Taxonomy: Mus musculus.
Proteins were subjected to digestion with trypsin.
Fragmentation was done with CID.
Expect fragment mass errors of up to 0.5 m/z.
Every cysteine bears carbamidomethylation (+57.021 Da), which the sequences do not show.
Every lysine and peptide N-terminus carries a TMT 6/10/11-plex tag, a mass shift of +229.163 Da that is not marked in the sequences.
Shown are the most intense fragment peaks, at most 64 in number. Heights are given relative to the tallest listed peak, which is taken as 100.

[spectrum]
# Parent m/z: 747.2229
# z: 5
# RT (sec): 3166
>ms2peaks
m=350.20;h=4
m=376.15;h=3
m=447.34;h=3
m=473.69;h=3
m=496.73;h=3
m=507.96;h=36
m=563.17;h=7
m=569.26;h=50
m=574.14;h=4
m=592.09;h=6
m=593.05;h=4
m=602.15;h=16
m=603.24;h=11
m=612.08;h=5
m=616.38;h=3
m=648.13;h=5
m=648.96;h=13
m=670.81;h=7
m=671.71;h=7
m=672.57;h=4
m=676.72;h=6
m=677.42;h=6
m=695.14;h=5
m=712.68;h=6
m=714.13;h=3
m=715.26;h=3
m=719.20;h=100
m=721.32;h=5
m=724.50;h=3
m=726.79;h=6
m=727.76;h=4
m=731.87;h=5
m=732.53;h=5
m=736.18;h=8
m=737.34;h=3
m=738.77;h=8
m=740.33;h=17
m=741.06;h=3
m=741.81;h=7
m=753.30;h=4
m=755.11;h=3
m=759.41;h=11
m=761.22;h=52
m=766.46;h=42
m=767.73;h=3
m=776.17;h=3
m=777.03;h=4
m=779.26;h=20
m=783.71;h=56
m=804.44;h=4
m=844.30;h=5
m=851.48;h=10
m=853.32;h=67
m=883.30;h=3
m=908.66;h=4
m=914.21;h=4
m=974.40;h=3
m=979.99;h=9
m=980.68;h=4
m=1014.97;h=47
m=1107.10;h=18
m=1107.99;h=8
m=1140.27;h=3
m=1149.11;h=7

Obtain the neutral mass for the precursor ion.
3731.078 Da, the result of (m/z minus 1.00728) times 5.

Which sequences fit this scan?
DVSAPPPVSKPPAPTQPSPQPQIPCPARK
Assignment confidence: secure, 99%
Alternative assignments: none

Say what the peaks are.
376.15 [y1], 602.15 [b4], 719.20 [b10++], 761.22 [y11++], 766.46 [y19+++], 851.48 [b13++], 853.32 [y13++], 979.99 [y23+++], 1014.97 [b16++], 1107.10 [b18++]

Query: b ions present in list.
b4, b10, b13, b16 and b18.

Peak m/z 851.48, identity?
The ion b13++ gives the peak at m/z 851.48; it corresponds to the first 13 residues (DVSAPPPVSKPPA), charge 2+.